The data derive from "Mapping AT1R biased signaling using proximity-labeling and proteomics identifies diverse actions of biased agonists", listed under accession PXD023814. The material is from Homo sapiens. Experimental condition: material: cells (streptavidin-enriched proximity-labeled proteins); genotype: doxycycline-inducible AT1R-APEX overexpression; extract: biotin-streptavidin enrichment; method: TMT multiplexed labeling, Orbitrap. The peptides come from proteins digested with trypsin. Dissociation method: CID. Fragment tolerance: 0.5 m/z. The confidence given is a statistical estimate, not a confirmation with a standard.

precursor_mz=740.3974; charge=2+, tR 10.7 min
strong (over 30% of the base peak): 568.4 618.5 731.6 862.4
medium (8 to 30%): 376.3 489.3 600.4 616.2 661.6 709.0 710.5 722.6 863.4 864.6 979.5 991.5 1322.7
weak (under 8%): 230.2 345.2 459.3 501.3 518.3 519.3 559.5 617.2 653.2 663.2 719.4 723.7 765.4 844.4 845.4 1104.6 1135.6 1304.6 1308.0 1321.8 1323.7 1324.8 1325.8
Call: [TMT6plex]-DRDMDELK[TMT6plex]
ID confidence: 0.99
Formula: C56[13C]8H108N14[15N]2O21S
Explained intensity: 74%
Bonds covered: 6 of 7
Organism: Homo sapiens
Order taken from the database: M4-D5
Marked peaks: 731.6 parent-H2O(2+), 618.5 y3, 862.4 b5, 568.4 y7(2+), 864.6 y5, 489.3 y2, 863.4 b5+i, 616.2 b3, 376.3 y1, 979.5 y6, 991.5 b6, 600.4 y3-H2O, 501.3 b2, 844.4 b5-H2O, 719.4 a4, 1104.6 b7, 345.2 b1, 1135.6 y7